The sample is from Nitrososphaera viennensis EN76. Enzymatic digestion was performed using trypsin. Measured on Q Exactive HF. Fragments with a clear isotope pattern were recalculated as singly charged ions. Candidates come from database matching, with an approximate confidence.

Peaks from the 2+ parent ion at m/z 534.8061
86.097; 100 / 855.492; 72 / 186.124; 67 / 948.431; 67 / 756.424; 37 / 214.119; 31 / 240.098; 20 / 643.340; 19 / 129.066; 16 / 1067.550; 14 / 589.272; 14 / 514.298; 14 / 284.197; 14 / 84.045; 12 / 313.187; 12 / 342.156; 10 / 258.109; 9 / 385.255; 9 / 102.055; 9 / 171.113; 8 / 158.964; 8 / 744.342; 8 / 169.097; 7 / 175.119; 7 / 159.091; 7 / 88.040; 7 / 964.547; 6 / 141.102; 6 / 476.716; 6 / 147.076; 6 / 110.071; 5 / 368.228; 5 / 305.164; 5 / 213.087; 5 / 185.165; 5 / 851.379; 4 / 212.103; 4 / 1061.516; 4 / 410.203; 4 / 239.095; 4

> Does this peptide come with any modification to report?
No.

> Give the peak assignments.
| m/z | ion |
|---|---|
| 84.05 | imm(E-18) |
| 86.10 | imm(L/I) |
| 102.06 | imm(E) |
| 175.12 | y1 |
| 186.12 | a2 |
| 214.12 | b2 |
| 313.19 | b3 |
| 368.23 | y3-17 |
| 385.26 | y3 |
| 514.30 | y4 |
| 643.34 | y5 |
| 756.42 | y6 |
| 855.49 | y7 |

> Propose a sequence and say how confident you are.
1) NVVLEEPIR: near certain

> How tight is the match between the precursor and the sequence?
That is an error of +0.1 ppm, since the calculated m/z is 534.8060.